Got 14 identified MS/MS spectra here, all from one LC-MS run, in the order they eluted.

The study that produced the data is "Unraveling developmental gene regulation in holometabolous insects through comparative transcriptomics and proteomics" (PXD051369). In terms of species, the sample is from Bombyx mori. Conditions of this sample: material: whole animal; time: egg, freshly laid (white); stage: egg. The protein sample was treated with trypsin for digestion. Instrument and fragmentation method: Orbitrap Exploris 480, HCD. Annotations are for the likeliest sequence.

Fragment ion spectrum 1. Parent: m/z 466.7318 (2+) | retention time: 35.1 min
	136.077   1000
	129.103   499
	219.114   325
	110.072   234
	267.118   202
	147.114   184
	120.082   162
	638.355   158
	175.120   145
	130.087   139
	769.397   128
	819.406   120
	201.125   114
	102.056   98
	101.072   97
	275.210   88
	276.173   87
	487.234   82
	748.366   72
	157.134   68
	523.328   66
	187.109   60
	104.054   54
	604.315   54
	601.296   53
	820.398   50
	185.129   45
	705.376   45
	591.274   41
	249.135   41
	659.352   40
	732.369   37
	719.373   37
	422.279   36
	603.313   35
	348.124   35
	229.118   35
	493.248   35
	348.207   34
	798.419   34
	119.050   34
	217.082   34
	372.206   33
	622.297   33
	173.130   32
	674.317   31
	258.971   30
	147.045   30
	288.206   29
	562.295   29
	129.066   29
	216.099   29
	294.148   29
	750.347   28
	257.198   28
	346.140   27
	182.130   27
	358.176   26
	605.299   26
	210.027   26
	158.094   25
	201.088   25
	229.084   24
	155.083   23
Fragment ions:
147.11 → y1 +K
275.21 → y2 +K
422.28 → y3 +F
523.33 → y4 +T
638.36 → y5 +D
769.40 → y6 +M
129.10 → y1-H2O
130.09 → y1-NH3
257.20 → y2-H2O
267.12 → a2
348.12 → int. MDT
104.05 → immonium M
120.08 → immonium F
136.08 → immonium Y
Peptide: YMDTFKK (secure, 99%)

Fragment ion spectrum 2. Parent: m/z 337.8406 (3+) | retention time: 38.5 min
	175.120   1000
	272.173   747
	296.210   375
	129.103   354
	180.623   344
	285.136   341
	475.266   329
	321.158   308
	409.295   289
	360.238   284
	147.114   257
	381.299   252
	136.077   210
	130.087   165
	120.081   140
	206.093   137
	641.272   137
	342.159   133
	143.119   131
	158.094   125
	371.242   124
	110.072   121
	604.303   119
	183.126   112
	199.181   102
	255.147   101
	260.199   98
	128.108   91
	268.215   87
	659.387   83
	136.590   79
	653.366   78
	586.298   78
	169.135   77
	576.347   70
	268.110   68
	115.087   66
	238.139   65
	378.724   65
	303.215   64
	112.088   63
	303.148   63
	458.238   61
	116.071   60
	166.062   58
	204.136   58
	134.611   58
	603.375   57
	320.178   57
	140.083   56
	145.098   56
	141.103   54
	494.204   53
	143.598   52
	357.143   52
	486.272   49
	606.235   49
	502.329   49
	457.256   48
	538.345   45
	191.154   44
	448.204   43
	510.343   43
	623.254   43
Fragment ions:
175.12 → y1 +R
272.17 → y2 +P
136.59 → y2^2
371.24 → y3 +V
486.27 → y4 +D
285.14 → b2 +FH
342.16 → b3 +G
641.27 → b6 +PSD
158.09 → y1-NH3
255.15 → y2-NH3
357.14 → int. GPSD
110.07 → immonium H
112.09 → immonium R-NH3
120.08 → immonium F
Peptide: FHGPSDVPR (secure, 99%)

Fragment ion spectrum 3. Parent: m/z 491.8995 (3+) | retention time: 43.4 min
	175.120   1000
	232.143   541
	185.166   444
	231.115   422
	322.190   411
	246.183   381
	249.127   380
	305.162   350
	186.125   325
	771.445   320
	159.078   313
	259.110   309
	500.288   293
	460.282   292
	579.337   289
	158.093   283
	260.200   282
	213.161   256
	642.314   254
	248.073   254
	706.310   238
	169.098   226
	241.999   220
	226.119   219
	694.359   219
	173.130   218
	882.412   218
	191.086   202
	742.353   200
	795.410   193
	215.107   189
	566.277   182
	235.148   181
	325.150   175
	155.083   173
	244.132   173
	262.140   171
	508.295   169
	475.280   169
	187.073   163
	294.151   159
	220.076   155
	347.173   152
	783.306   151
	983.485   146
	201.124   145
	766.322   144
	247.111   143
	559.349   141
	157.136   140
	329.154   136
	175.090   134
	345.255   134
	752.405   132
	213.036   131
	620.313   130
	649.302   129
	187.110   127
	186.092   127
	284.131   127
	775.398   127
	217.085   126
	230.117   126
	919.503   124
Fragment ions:
246.18 → y2 +VK
345.26 → y3 +V
173.13 → y3^2
460.28 → y4 +D
559.35 → y5 +V
983.49 → y8 +YM(ox)N
248.07 → b2 +SC(cam)
919.50 → y8-CH4SO
220.08 → a2
Peptide: SC(cam)DKYM(ox)NVDVVK (probable, 90%)

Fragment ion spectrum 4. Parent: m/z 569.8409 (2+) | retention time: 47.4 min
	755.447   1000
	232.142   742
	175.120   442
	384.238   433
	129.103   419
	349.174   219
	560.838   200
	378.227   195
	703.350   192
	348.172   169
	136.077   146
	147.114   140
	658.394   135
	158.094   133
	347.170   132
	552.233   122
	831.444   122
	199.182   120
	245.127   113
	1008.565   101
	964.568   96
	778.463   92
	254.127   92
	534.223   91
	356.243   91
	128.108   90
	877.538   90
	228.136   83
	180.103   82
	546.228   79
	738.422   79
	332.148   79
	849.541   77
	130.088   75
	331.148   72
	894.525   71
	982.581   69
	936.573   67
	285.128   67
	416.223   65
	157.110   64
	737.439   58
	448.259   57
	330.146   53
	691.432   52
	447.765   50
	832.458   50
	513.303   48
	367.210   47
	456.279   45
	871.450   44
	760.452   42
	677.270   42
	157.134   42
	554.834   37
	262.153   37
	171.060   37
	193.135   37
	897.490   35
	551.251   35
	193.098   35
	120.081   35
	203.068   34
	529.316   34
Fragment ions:
175.12 → y1 +R
262.15 → y2 +S
448.26 → y4 +SV
658.39 → y6 +PI
755.45 → y7 +P
378.23 → y7^2
456.28 → y8^2 +R
513.30 → y9^2 +N
228.14 → b2 +IN
384.24 → b3 +R
691.43 → b6 +PPI
778.46 → b7 +S
877.54 → b8 +V
964.57 → b9 +S
157.11 → y1-H2O
158.09 → y1-NH3
245.13 → y2-NH3
737.44 → y7-H2O
738.42 → y7-NH3
894.53 → y8-NH3
447.77 → y8-NH3^2
1008.57 → y9-NH3
367.21 → b3-NH3
760.45 → b7-H2O
356.24 → a3
849.54 → a8
936.57 → a9
560.84 → precursor-H2O^2
Peptide: INRPPISVSR (secure, 99%)

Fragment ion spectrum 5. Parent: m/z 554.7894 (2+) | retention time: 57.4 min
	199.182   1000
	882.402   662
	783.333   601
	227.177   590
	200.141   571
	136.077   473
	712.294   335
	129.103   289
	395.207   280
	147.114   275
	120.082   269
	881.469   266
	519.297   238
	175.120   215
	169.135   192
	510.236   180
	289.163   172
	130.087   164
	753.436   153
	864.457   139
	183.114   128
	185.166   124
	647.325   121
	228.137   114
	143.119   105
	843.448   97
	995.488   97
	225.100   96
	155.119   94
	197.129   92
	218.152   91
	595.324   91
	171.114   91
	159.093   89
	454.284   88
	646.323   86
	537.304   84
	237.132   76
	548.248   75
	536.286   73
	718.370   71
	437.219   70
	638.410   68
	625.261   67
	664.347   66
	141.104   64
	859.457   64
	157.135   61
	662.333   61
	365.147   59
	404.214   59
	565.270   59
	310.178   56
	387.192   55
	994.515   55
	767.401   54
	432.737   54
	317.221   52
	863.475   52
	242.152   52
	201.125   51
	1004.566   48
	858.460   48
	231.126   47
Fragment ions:
175.12 → y1 +R
395.21 → y3 +YG
510.24 → y4 +D
625.26 → y5 +D
712.29 → y6 +S
783.33 → y7 +A
882.40 → y8 +V
995.49 → y9 +L
227.18 → b2 +LL
199.18 → a2
143.12 → int. VA-CO
171.11 → int. VA
136.08 → immonium Y
Peptide: LLVASDDYGR (secure, 99%)

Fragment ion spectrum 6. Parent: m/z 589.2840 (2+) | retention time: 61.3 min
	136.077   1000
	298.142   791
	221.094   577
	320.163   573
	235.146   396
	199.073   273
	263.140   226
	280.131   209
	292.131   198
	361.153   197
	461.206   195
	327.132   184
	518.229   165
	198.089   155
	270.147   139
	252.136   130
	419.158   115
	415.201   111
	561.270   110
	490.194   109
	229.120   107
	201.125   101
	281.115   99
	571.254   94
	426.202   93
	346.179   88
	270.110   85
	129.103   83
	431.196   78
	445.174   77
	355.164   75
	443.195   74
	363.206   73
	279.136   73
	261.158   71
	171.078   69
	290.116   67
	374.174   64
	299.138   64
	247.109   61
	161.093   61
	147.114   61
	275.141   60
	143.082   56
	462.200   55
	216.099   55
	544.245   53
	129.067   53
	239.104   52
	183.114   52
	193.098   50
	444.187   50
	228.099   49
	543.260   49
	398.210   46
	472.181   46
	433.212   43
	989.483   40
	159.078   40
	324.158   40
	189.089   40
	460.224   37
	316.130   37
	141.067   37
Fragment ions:
147.11 → y1 +K
261.16 → y2 +N
989.48 → y8
189.09 → b2 +ST
129.10 → y1-H2O
171.08 → b2-H2O
228.10 → b3-H2O
161.09 → a2
136.08 → immonium Y
Peptide: STGMTYYLNK (probable, 90%)

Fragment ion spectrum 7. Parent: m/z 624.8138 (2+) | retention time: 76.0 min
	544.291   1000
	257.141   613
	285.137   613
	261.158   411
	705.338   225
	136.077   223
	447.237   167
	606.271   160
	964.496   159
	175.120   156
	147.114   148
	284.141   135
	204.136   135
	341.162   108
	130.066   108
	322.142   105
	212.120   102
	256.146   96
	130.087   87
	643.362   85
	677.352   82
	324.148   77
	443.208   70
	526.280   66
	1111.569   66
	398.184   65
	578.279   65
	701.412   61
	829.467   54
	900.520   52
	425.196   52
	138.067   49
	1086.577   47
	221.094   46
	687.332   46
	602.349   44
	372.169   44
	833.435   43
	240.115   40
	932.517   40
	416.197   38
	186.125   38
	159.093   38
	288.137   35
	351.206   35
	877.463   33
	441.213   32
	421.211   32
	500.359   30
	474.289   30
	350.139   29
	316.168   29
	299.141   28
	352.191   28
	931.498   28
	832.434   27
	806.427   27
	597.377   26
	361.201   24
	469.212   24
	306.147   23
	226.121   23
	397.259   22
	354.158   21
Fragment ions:
147.11 → y1 +K
204.14 → y2 +G
261.16 → y3 +G
447.24 → y4 +W
544.29 → y5 +P
643.36 → y6 +V
806.43 → y7 +Y
877.46 → y8 +A
964.50 → y9 +S
1111.57 → y10 +F
285.14 → b2 +HF
372.17 → b3 +S
443.21 → b4 +A
606.27 → b5 +Y
705.34 → b6 +V
130.09 → y1-NH3
186.13 → y2-H2O
354.16 → b3-H2O
425.20 → b4-H2O
687.33 → b6-H2O
257.14 → a2
578.28 → a5
256.15 → int. PW-CO
284.14 → int. PW
288.14 → int. FSA-H2O
306.15 → int. FSA
322.14 → int. SAY
341.16 → int. PWG
398.18 → int. PWGG
421.21 → int. SAYV
469.21 → int. FSAY
136.08 → immonium Y
159.09 → immonium W
Peptide: HFSAYVPWGGK (secure, 99%)

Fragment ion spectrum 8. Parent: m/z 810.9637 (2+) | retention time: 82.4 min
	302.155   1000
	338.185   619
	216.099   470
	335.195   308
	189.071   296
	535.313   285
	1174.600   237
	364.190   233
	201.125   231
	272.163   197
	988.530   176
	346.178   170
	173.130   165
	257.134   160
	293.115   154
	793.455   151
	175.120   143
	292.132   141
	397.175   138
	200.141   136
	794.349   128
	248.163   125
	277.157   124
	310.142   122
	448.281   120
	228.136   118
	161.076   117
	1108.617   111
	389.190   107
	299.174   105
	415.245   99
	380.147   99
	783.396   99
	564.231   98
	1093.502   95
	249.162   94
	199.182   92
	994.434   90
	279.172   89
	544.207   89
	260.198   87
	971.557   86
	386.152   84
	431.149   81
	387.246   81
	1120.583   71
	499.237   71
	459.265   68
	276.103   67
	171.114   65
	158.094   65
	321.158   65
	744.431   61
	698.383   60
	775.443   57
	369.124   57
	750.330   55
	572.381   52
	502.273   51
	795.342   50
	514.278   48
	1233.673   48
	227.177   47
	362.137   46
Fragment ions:
260.20 → y2 +LK
572.38 → y5 +ALQ
744.43 → y7 +GD
971.56 → y9 +NL
1108.62 → y10 +H
201.13 → b2 +TV
272.16 → b3 +A
1120.58 → b11
1233.67 → b12 +L
173.13 → a2
Peptide: TVALQHNLGDALQLK (probable, 90%)

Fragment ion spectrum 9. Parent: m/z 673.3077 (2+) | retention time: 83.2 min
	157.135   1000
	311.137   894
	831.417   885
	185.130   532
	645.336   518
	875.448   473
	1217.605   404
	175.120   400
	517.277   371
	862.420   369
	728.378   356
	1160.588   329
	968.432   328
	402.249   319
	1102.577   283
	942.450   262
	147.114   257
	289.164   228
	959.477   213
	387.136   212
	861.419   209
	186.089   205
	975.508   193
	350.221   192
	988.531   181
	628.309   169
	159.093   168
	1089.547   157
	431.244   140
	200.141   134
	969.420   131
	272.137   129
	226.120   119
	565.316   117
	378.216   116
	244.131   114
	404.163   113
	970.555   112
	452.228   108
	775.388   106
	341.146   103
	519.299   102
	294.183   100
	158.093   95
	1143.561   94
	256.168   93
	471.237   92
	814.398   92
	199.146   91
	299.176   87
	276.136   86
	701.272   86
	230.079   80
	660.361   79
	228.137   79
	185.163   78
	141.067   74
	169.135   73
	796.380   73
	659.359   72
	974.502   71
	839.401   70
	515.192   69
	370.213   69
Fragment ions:
175.12 → y1 +R
289.16 → y2 +N
402.25 → y3 +L
517.28 → y4 +D
645.34 → y5 +Q
831.42 → y6 +W
959.48 → y7 +Q
387.14 → b4
515.19 → b5 +Q
701.27 → b6 +W
158.09 → y1-NH3
272.14 → y2-NH3
628.31 → y5-NH3
942.45 → y7-NH3
471.24 → y7-H2O^2
404.16 → int. SGMQ
159.09 → immonium W
Peptide: (pyro)-QSGMQWQDLNR (secure, 99%)
Apparently also in the isolation window: AIANLSDLDHFK [z=2] - y1 147.11, b2 185.13, b3 256.17, y2 294.18, b4 370.21, y3 431.24, y5 659.36, y7 861.42, y8 974.50

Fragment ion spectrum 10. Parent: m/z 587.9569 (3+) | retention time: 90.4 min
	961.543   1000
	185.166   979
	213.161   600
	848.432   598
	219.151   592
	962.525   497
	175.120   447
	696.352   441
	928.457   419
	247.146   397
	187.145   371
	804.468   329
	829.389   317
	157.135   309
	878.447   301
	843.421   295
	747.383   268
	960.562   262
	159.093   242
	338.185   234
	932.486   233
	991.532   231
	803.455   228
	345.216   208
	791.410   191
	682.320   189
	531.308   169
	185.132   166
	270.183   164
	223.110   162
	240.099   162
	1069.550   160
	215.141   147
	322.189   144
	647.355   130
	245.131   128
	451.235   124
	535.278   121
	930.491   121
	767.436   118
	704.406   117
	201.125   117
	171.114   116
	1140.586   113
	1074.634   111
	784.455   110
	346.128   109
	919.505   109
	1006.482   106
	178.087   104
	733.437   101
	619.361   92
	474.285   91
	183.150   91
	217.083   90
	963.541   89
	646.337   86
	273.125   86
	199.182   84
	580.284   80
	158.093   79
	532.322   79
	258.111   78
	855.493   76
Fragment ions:
175.12 → y1 +R
474.29 → y3 +WI
932.49 → y7
1069.55 → y8 +H
535.28 → y8^2
1140.59 → y9 +A
158.09 → y1-NH3
747.38 → y12-H2O^2
223.11 → a2
159.09 → immonium W
Peptide: YSEELAHESLEWIR (probable, 90%)

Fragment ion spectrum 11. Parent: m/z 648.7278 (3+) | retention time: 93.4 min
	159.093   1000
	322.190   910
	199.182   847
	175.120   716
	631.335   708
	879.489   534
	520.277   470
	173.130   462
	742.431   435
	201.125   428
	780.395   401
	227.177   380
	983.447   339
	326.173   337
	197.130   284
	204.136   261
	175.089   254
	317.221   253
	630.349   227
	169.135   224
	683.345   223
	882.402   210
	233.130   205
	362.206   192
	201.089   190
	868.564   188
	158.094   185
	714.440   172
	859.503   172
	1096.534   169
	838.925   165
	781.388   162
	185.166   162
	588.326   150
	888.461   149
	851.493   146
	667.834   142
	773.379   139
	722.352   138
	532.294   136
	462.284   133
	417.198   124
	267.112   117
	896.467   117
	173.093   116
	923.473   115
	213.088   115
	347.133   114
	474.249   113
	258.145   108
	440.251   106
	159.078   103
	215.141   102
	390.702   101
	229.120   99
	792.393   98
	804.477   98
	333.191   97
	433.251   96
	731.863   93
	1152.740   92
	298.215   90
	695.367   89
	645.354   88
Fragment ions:
204.14 → y2 +GK
317.22 → y3 +L
868.56 → y8
1152.74 → y11 +GVK
859.50 → y16^2
227.18 → b2 +LL
298.22 → b3 +A
199.18 → a2
Peptide: LLAVEHEGVKPDILILGK (probable, 90%)

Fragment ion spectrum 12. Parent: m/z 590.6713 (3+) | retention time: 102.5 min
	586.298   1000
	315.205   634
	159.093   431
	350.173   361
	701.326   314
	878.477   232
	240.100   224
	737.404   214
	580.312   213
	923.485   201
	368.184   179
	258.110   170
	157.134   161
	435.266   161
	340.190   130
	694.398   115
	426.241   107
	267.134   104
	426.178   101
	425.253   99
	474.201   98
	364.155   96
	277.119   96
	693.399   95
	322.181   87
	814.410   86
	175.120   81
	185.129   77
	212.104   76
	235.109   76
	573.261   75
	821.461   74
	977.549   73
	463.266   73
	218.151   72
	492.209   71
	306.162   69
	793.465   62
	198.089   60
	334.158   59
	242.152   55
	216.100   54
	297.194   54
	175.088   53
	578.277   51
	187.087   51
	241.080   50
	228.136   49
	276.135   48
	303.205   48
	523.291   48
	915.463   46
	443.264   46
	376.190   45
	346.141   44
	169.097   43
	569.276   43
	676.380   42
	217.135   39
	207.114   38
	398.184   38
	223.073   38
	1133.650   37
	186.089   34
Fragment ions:
303.21 → y3 +GVK
523.29 → y5 +GY
580.31 → y6 +G
693.40 → y7 +L
821.46 → y9 +GA
878.48 → y10 +G
977.55 → y11 +V
1133.65 → y13 +GV
185.13 → b2 +AL
242.15 → b3 +G
694.40 → b9
793.47 → b10 +V
676.38 → b9-H2O
157.13 → a2
Peptide: ALGAGPGIGVVGGALGGYGVK (secure, 99%)

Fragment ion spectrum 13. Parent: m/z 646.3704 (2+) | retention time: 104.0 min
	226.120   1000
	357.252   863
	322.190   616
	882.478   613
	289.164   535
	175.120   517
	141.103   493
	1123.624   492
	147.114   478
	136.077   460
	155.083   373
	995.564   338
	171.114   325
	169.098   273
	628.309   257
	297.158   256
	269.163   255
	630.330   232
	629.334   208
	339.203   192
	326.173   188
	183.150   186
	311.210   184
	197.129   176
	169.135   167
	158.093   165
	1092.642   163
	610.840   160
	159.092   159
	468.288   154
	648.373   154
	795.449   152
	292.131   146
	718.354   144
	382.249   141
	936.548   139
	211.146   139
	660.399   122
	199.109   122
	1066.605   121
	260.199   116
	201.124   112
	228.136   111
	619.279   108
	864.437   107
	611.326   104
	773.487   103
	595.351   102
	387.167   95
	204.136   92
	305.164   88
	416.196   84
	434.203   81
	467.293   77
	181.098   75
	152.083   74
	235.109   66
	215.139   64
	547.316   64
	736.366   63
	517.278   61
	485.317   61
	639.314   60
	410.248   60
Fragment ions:
147.11 → y1 +K
547.32 → y5
660.40 → y6 +L
773.49 → y7 +I
936.55 → y8 +Y
228.14 → b3 +AGV
322.19 → y6-NH3^2
136.08 → immonium Y
Peptide: AGVQYILDSVVK (secure, 98%)

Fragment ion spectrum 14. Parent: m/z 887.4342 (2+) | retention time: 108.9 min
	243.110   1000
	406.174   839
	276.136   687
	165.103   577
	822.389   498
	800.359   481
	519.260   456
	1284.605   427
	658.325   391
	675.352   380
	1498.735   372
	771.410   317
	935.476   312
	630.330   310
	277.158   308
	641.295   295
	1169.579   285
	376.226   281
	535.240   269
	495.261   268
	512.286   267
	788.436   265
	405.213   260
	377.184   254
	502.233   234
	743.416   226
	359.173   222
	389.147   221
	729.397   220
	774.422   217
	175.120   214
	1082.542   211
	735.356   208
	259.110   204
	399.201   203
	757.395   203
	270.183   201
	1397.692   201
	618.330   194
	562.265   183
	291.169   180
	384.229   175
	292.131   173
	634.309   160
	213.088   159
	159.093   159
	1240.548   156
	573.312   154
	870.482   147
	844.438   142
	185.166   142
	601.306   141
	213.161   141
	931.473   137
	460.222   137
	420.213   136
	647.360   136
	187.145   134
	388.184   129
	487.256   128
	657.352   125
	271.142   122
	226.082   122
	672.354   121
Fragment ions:
291.17 → y3 +SGK
420.21 → y4 +E
535.24 → y5 +D
634.31 → y6 +V
735.36 → y7 +T
822.39 → y8 +S
935.48 → y9 +L
1082.54 → y10 +F
1169.58 → y11 +S
1284.61 → y12 +D
1397.69 → y13 +L
1498.74 → y14 +T
276.14 → b2 +FQ
377.18 → b3 +T
259.11 → b2-NH3
359.17 → b3-H2O
Peptide: FQTLDSFLSTVDESGK (secure, 99%)